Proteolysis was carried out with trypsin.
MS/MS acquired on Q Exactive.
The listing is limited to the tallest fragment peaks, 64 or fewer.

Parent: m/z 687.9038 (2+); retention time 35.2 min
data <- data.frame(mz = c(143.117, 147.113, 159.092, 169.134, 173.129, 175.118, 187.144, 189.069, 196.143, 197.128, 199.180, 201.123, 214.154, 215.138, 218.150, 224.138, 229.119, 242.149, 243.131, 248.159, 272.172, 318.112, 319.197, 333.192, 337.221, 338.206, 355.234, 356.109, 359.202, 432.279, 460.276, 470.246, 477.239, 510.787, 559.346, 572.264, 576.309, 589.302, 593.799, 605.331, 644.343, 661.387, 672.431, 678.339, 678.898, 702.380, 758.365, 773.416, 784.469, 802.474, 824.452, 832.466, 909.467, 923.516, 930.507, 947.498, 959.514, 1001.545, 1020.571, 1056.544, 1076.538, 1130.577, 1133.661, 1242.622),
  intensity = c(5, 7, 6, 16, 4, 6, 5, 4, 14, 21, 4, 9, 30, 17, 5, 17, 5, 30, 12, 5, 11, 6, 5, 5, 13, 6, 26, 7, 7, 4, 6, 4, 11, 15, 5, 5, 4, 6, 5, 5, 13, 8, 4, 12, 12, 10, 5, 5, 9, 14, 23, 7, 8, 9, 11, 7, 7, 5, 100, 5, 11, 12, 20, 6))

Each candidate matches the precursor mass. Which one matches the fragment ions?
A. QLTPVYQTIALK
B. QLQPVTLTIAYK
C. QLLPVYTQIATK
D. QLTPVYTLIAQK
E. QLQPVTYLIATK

Option C, QLLPVYTQIATK. b and y ions matched: 5 for A, 3 for B, 12 for C, 5 for D and 6 for E.

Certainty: 99%
Peak annotations:
- y9, 1020.571
- b2, 242.149
- a2, 214.154
- b3, 355.234
- y7, 824.452
- int(PV), 197.128
- y10, 1133.661
- b2-H2O, 224.138
- int(PV-CO), 169.134
- y9^2, 510.787
- b3-H2O, 337.221
- precursor-H2O^2, 678.898
- int(PVYTQI), 702.380
- y8, 923.516
- y6, 661.387
- y1, 147.113
- b3-NH3, 338.206
- y3, 319.197
- y2, 248.159
- y4, 432.279